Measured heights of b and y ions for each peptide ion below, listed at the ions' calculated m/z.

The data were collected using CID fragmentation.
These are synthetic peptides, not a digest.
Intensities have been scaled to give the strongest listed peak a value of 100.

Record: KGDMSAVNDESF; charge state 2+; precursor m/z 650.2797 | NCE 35
253.1183 34 y2
301.1506 1 b3
382.1609 4 y3
432.1911 10 b4
459.7029 3 b9²⁺
497.1878 9 y4
519.2231 11 b5
524.2242 15 b10²⁺
567.7402 74 b11²⁺
590.2603 24 b6
611.2308 60 y5
689.3287 100 b7
710.2991 17 y6
781.3363 9 y7
803.3716 26 b8
868.3683 10 y8
918.3986 17 b9
999.4088 3 y9
1047.4412 95 b10
1134.4731 59 b11

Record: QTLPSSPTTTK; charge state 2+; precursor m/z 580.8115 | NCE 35
230.1135 11 b2
343.1976 8 b3
409.7163 100 y8²⁺
466.2584 8 y9²⁺
547.3086 17 y5
634.3406 8 y6
721.3727 8 y7
818.4254 67 y8
931.5095 11 y9

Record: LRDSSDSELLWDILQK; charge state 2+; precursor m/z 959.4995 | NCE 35
275.1714 1 y2
385.2194 4 b3
388.2554 11 y3
472.2514 1 b4
501.3395 33 y4
502.2382 5 b9²⁺
558.7802 3 b10²⁺
559.2834 3 b5
616.3665 19 y5
651.8199 5 b11²⁺
674.3104 69 b6
709.3333 16 b12²⁺
761.3424 4 b7
765.8754 9 b13²⁺
767.3934 1 y13²⁺
802.4457 30 y6
822.4174 5 b14²⁺
824.9069 3 y14²⁺
886.4467 5 b15²⁺
890.3850 25 b8
902.9574 3 y15²⁺
915.5298 27 y7
1003.4691 35 b9
1028.6139 12 y8
1116.5531 68 b10
1157.6565 3 y9
1244.6885 61 y10
1302.6324 45 b11
1359.7155 3 y11
1417.6594 100 b12
1446.7474 2 y12
1530.7434 38 b13
1533.7795 10 y13
1643.8275 48 b14
1648.8065 6 y14
1771.8861 15 b15

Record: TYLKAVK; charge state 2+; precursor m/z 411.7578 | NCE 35
147.1128 6 y1
246.1812 3 y2
265.1183 30 b2
289.1708 1 b5²⁺
317.2183 7 y3
338.7050 1 b6²⁺
361.2340 13 y6²⁺
378.2024 4 b3
445.3133 13 y4
558.3973 100 y5
577.3344 3 b5
676.4028 17 b6
721.4607 4 y6

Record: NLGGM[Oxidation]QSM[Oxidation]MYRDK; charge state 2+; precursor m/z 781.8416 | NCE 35
418.2408 40 y3
489.2126 40 b5
581.3042 20 y4
617.2712 100 b6
668.2781 80 y11²⁺
708.7889 40 b12²⁺
712.3447 20 y5
724.8202 60 y12²⁺
946.4121 20 y7

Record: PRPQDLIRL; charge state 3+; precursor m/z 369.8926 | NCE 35
127.5842 2 b2²⁺
132.1019 8 y1
201.1472 4 y3²⁺
240.1399 5 b4²⁺
254.1611 47 b2
257.6892 6 y4²⁺
288.2030 12 y2
297.6534 69 b5²⁺
315.2027 1 y5²⁺
351.2139 17 b3
354.1954 37 b6²⁺
379.2320 2 y6²⁺
401.2871 70 y3
410.7374 2 b7²⁺
427.7584 100 y7²⁺
479.2725 7 b4
488.7880 21 b8²⁺
505.8089 17 y8²⁺
514.3712 27 y4
594.2994 18 b5
629.3981 14 y5
707.3835 2 b6

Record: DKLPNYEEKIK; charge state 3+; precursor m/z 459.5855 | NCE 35
147.1128 7 y1
227.6366 6 b4²⁺
244.1292 15 b2
259.1708 2 y4²⁺
260.1969 25 y2
284.6581 1 b5²⁺
323.6921 7 y5²⁺
357.2133 20 b3
388.2918 2 y3
405.2238 3 y6²⁺
430.7111 3 b7²⁺
454.2660 25 b4
510.7717 29 y8²⁺
517.3344 3 y4
559.2798 27 b9²⁺
567.3137 32 y9²⁺
568.3090 26 b5
615.8219 26 b10²⁺
631.3611 100 y10²⁺
646.3770 1 y5

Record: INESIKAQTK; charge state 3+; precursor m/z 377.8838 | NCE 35
147.1128 1 y1
228.1343 4 b2
344.7213 3 y6²⁺
357.1768 4 b3
388.2372 4 y7²⁺
442.7455 2 b8²⁺
444.2089 5 b4
447.2562 2 y4
452.7585 21 y8²⁺
493.2693 1 b9²⁺
509.7800 100 y9²⁺

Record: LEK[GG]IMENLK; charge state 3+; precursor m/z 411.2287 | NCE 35
147.1128 4 y1
243.1339 47 b2
252.1448 1 y4²⁺
260.1969 5 y2
299.6816 42 b4²⁺
317.6651 48 y5²⁺
365.2018 29 b5²⁺
374.2398 25 y3
429.7231 3 b6²⁺
485.2718 24 b3
486.7446 12 b7²⁺
495.2761 57 y7²⁺
503.2824 100 y4
543.2866 4 b8²⁺
559.7974 98 y8²⁺
598.3559 32 b4
634.3229 90 y5
729.3964 2 b5
747.4069 6 y6

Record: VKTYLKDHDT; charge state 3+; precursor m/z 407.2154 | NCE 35
120.0655 2 y1
228.1707 9 b2
235.0925 6 y2
303.1865 2 b5²⁺
308.1403 2 y5²⁺
329.2183 5 b3
364.6823 2 y6²⁺
367.2340 73 b6²⁺
372.1514 6 y3
446.2140 8 y7²⁺
487.1783 22 y4
492.2816 4 b4
493.2769 16 b8²⁺
496.7378 100 y8²⁺
550.7904 64 b9²⁺
560.7853 73 y9²⁺
605.3657 2 b5
615.2733 5 y5
728.3574 5 y6
891.4207 2 y7

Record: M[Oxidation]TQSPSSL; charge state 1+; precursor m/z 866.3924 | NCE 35
306.1660 3 y3
377.1489 15 b3
403.2187 69 y4
464.1810 100 b4
490.2508 68 y5
561.2337 22 b5
618.3093 33 y6
648.2657 78 b6
719.3570 3 y7
735.2978 52 b7

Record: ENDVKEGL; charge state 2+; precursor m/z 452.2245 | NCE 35
132.1019 2 y1
189.1234 5 y2
244.0928 2 b2
318.1660 10 y3
330.6818 1 y6²⁺
359.1198 2 b3
386.6772 13 b7²⁺
387.7032 4 y7²⁺
446.2609 100 y4
545.3293 9 y5
586.2831 3 b5
660.3563 10 y6
772.3472 2 b7